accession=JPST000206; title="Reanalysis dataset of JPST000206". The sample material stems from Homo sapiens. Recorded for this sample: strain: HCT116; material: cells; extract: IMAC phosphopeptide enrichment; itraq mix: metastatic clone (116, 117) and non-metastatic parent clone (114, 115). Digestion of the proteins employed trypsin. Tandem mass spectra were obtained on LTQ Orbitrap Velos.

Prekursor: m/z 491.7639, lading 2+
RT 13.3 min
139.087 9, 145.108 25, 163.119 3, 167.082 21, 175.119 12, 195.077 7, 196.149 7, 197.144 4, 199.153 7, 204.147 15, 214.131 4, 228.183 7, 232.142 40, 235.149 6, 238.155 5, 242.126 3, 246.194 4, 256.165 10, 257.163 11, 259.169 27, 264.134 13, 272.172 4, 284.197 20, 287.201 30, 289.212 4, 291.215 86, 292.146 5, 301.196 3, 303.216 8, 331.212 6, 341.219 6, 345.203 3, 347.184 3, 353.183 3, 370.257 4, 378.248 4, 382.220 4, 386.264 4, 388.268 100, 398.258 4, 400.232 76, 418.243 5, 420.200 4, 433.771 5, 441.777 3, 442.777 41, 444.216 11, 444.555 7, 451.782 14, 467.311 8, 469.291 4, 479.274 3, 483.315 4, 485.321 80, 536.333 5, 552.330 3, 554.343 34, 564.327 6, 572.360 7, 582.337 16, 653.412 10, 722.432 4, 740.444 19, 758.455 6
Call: [+144.1021]-NLLS[+79.9663]VGR
Assignment confidence: very strong, 98%
Other contenders: nothing close
Mods: an iTRAQ 4-plex tag on the N-terminus and phosphorylation on S4
Formula: C36[13C]3H72N12[15N]O14P
Calculated monoisotopic mass: 981.5130 Da
Error: +0.2 ppm
Bond coverage: 4 of 6
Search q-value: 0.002
Observed mass: 981.513 Da
Residues whose order the peaks leave open: N1-L3
Assigned peaks: cleaved tag at 145.108; y1 at 175.119; y2-H2O at 214.131; y2 at 232.142; y5-H3PO4++ at 257.163; y3 at 331.212; y4-H3PO4 at 400.232; p-H3PO4++ at 442.777; b3-H2O at 467.311; b3 at 485.321; b4-H3PO4 at 554.343; b5-H3PO4 at 653.412